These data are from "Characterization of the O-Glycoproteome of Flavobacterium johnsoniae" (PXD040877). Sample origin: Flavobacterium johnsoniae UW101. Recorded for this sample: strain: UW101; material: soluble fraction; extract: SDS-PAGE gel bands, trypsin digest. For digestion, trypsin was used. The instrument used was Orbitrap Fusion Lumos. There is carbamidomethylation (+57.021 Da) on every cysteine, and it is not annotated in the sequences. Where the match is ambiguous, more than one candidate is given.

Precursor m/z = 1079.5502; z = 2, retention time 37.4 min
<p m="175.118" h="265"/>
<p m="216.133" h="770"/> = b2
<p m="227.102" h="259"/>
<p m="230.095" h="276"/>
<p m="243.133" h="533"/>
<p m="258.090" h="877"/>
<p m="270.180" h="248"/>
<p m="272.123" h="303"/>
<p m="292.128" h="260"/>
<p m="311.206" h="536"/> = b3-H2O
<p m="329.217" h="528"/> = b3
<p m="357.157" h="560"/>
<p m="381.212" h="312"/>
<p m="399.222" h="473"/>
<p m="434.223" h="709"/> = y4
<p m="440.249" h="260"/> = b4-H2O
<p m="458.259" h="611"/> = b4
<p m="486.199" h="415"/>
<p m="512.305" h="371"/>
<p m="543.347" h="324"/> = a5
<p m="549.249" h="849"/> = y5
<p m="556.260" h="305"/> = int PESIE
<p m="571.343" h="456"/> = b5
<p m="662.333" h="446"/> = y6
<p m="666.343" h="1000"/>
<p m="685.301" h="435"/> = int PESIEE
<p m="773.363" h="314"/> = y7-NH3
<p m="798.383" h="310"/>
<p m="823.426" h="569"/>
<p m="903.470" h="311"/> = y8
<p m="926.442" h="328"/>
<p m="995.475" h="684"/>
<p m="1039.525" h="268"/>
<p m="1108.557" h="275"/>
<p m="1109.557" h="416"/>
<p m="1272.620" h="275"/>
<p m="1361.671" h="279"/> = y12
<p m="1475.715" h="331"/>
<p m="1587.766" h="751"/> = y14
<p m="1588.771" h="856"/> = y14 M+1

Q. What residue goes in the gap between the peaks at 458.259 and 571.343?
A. Peak-to-peak difference 113.084; matches leucine or isoleucine (L/I), residue mass 113.084.

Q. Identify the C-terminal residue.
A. Lysine (K)

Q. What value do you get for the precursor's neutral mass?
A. It is 2157.086 Da, since (m/z − 1.00728) × 2 gives that value.

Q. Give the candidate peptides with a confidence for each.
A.
* SKIELPESIEELQLN(deam)SAEK	99%